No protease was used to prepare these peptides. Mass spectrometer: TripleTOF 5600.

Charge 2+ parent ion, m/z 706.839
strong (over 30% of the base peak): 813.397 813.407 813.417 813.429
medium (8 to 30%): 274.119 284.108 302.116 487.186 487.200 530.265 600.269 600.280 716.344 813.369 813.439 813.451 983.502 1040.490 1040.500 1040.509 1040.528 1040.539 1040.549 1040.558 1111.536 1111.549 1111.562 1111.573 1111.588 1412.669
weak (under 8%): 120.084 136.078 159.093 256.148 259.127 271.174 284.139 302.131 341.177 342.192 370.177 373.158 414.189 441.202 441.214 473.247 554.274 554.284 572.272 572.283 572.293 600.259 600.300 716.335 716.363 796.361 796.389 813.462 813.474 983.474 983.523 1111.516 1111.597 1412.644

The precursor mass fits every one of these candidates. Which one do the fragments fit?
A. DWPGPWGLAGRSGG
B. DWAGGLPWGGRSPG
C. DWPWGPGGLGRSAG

Which one? B, DWAGGLPWGGRSPG.

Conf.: 99%
Peak annotations: 159.093: immonium W | 274.119: a2 | 284.108: b2-H2O | 302.116: b2 | 373.158: b3 | 473.247: y5 | 487.200: b5 | 530.265: y6 | 554.284: PWGGR internal | 572.283: a6 | 600.280: b6 | 716.344: y7 | 796.361: y8-NH3 | 813.397: y8 | 983.502: y10 | 1040.528: y11 | 1111.562: y12 | 1412.669: precursor